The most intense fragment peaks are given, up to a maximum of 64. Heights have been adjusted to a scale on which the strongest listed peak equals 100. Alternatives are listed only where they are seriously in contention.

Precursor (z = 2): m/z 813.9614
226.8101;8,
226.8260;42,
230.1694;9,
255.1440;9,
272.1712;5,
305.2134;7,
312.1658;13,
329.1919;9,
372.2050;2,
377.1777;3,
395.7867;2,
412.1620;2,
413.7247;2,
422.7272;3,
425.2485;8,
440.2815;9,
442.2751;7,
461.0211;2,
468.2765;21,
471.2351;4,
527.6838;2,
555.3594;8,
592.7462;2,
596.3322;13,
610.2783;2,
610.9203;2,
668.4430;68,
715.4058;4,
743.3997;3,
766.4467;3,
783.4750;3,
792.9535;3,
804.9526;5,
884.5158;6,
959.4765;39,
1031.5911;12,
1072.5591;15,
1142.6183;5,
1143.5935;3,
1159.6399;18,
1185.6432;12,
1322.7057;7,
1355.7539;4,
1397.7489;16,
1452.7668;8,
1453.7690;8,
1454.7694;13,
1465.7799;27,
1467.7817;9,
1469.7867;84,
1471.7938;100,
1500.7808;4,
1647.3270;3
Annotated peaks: y2 +PR (272.1712) | y3 +G (329.1919) | y4 +L (442.2751) | y5 +L (555.3594) | y6 +I (668.4430) | y7 +D (783.4750) | y8 +T (884.5158) | y9 +F (1031.5911) | y10 +Q (1159.6399) | b1 +(+304.21)-Y (468.2765) | b2 +Q (596.3322) | b3 +F (743.3997) | b5 +TD (959.4765) | b6 +I (1072.5591) | b7 +L (1185.6432) | b9 +LG (1355.7539) | y2-NH3 (255.1440) | y3-NH3 (312.1658) | y4-NH3 (425.2485) | y7-NH3 (766.4467) | y10-NH3 (1142.6183) | a1 (440.2815) | a3 (715.4058) | parent-H2O^2 (804.9526) | int QFT (377.1777) | tag ion (305.2134)
Peptide matches: {"(+304.21)-YQFTDILLGPR": "99%"}
PTMs: a TMTpro tag on the N-terminus | Calculated monoisotopic mass: 1625.9102 Da | Backbone bonds with an ion: 9 of 10 | Observed mass: 1625.908 Da

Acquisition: Protease for the digest: trypsin. Acquisition was done on Orbitrap Fusion Lumos.